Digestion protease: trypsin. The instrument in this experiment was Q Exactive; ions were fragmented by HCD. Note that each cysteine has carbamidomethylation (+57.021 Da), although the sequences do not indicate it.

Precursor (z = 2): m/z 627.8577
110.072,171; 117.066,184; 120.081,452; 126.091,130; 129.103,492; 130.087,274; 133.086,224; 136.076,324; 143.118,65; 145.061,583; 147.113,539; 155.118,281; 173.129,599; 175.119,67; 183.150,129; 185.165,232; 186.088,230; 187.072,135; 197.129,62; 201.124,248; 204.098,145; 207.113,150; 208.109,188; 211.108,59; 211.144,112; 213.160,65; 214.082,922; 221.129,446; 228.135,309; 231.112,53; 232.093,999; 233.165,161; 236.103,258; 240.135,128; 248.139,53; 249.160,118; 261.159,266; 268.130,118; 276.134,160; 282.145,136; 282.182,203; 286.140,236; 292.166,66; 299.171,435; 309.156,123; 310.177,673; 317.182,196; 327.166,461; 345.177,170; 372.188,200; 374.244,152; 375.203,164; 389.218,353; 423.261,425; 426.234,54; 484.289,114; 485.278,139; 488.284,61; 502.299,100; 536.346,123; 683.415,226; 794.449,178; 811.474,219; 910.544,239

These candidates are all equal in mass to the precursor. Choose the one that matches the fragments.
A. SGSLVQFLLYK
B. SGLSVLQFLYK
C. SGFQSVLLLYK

A
b and y ions with a match: 10 for A, 7 for B and 5 for C.

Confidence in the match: firm
Ion assignments: {"117.066": "a_2", "120.081": "F immonium", "129.103": "y_1-H2O", "130.087": "y_1-NH3", "136.076": "Y immonium", "145.061": "b_2", "147.113": "y_1", "173.129": "SL-CO internal", "185.165": "LV-CO internal", "201.124": "SL internal", "204.098": "a_3", "213.160": "LV internal", "214.082": "b_3-H2O", "228.135": "VQ internal", "232.093": "b_3", "233.165": "FL-CO internal", "248.139": "QF-CO internal", "261.159": "FL internal", "276.134": "QF internal", "292.166": "y_2-H2O", "310.177": "y_2", "317.182": "a_4", "327.166": "b_4-H2O", "345.177": "b_4", "374.244": "FLL internal", "375.203": "VQF internal", "389.218": "QFL internal", "423.261": "y_3", "426.234": "b_5-H2O", "488.284": "LVQF internal", "536.346": "y_4", "683.415": "y_5", "794.449": "y_6-NH3", "811.474": "y_6", "910.544": "y_7"}